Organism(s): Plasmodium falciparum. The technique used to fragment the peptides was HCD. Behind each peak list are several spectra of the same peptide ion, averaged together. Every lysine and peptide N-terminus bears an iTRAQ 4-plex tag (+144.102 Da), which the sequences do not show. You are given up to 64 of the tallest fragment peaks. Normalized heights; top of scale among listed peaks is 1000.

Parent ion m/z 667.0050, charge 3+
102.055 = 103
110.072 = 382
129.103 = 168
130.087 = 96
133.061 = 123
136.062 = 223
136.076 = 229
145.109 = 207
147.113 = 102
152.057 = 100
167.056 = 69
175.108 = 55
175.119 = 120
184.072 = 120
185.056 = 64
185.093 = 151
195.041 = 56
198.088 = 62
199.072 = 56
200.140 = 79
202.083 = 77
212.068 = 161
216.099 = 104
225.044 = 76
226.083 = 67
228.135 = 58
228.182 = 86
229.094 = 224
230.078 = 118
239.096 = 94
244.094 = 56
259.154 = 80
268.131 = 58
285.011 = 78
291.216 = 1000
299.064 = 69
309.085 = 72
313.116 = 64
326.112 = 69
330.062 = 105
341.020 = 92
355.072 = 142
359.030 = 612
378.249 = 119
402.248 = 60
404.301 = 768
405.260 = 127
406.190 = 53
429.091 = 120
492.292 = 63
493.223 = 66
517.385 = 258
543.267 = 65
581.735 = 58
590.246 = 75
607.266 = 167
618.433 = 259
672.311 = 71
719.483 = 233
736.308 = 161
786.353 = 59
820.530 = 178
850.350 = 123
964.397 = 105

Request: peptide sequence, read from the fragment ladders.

Precursor: m/z 667.0050; charge: 3+; neutral mass: 1997.993 Da.

Start at 19.018 (water plus a proton) and follow the y series from the C-terminus:
y1 291.216: +272.198 = K(+144.10)
y2 404.301: +113.085 = L/I
y3 517.385: +113.084 = L/I
y4 618.433: +101.048 = T
y5 719.483: +101.050 = T
y6 820.530: +101.047 = T
From: last y ion; to: whole peptide (MH+); difference: 1178.47 = a stretch of undetermined residues

Stepping through the b ions from the N-terminus, beginning from a proton (1.007):
b2 406.190: +405.183 = a gap (could be M(+15.99) + N, after taking off the terminal +144.10, in either order)
b3 493.223: +87.033 = S
b4 607.266: +114.043 = N
b5 736.308: +129.042 = E
b6 850.350: +114.042 = N
b7 964.397: +114.047 = N

Across the two ladders, b 964.397 to the complement of y 820.530: 215.08 = a gap (could be N + T, or Q + S, in either order)

Result: {405.183}SNENN{215.08}TTTLLK, incomplete where a mass is shown. L = Leu or Ile.

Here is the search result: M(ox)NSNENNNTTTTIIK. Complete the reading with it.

405.183 = (itraq4)-M(ox)N (calculated 405.180)
215.08 = NT (calculated 215.091)
Calculated mass 1997.993 Da; observed 1997.993 Da.

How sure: 99%
What each peak is:
291.216: y1
404.301: y2
618.433: y4
517.385: y3
719.483: y5
145.109: whole tag
820.530: y6
607.266: b4
736.308: b5
850.350: b6
964.397: b7
102.055: imm E
672.311: b5-CH4SO
493.223: b3
543.267: b4-CH4SO
786.353: b6-CH4SO
406.190: b2